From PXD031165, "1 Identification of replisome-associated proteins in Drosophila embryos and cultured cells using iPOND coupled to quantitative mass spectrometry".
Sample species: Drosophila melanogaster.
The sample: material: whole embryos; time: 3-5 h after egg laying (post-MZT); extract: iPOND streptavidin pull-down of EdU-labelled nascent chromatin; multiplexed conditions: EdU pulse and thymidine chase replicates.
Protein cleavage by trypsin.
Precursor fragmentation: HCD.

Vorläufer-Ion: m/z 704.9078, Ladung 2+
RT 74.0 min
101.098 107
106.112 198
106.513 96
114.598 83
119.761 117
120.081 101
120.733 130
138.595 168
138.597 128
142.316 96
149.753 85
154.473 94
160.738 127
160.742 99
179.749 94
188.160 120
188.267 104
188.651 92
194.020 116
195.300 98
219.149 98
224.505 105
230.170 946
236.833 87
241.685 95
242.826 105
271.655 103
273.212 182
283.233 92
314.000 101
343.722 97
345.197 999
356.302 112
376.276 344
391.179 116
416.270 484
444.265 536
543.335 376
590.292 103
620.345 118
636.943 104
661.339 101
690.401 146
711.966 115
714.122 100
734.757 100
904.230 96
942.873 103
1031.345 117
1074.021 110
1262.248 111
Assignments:
imm F 120.081
whole tag 230.170
b1 345.197
y1 376.276
a2 416.270
b2 444.265
b3 543.335
y3 620.345
b4 690.401
Sequence: (tmt)-DVVFVEDK(tmt)
Probability: 0.98
PTMs: a TMT 6/10/11-plex tag on the N-terminus and a TMT 6/10/11-plex tag on K8 | Calculated mass: 1407.8015 Da | Mass error: -0.3 ppm | Backbone bonds with an ion: 6 of 7 | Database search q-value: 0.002 | Observed mass: 1407.801 Da | Stretches of unproven order: E6-D7